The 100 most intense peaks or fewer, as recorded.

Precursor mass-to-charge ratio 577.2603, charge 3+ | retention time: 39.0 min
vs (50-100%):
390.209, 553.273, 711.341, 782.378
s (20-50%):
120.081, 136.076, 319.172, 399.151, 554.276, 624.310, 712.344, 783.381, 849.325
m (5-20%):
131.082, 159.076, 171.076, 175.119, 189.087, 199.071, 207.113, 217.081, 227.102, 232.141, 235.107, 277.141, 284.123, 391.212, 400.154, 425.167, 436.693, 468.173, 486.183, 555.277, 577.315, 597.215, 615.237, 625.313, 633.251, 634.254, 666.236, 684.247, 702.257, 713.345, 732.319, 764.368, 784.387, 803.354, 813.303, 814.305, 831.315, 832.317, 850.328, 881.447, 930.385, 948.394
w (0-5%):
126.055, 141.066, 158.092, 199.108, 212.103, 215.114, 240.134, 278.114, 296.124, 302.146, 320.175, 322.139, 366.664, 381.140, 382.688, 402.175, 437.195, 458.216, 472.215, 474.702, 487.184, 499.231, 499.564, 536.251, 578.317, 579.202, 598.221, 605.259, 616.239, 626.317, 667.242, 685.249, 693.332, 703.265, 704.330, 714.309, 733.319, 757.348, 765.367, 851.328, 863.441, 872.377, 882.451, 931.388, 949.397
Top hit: ESPEGDSFVASAYASGR (confident)
Mods: none
Elemental formula: C73H108N20O29
Error: -0.0 ppm
Explained intensity: 85%
Cleavages seen: 11 of 16
From protein: Protein naked cuticle homolog 2 (NKD2, Q969F2)
Location: 17-33
Species: Homo sapiens
Precursor neutral mass: 1728.759 Da
Order not shown by the fragments: E1-S2, P3-S7
What each peak is:
mz,ion
175.119,y1
232.141,y2
319.172,y3
390.209,y4
553.273,y5
277.141,y5(2+)
624.310,y6
711.341,y7
782.378,y8
881.447,y9
757.348,y15(2+)
217.081,b2
702.257,b7
849.325,b8
948.394,b9
158.092,y1-NH3
215.114,y2-NH3
302.146,y3-NH3
536.251,y5-NH3
693.332,y7-H2O
764.368,y8-H2O
382.688,y8-H2O(2+)
863.441,y9-H2O
199.071,b2-H2O
296.124,b3-H2O
425.167,b4-H2O
597.215,b6-H2O
684.247,b7-H2O
831.315,b8-H2O
930.385,b9-H2O
189.087,a2
131.082,AS-CO internal
141.066,AS-H2O internal
159.076,AS internal
199.108,PE-CO internal
207.113,SF-CO internal
227.102,PE internal
235.107,SF internal
284.123,PEG internal
322.139,SAY internal
399.151,PEGD internal
486.183,PEGDS internal
633.251,PEGDSF internal
120.081,imm. F
136.076,imm. Y
320.175,y3+i
391.212,y4+i
400.154,PEGD internal+i
487.184,PEGDS internal+i
554.276,y5+i
555.277,y5+2i
598.221,b6-H2O+i
625.313,y6+i
626.317,y6+2i
634.254,PEGDSF internal+i
685.249,b7-H2O+i
703.265,b7+i
712.344,y7+i
713.345,y7+2i
765.367,y8-H2O+i
783.381,y8+i
784.387,y8+2i
832.317,b8-H2O+i
850.328,b8+i
851.328,b8+2i
882.451,y9+i
931.388,b9-H2O+i
949.397,b9+i

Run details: Organism: Homo sapiens. The peptides result from digestion with trypsin. These are HCD spectra.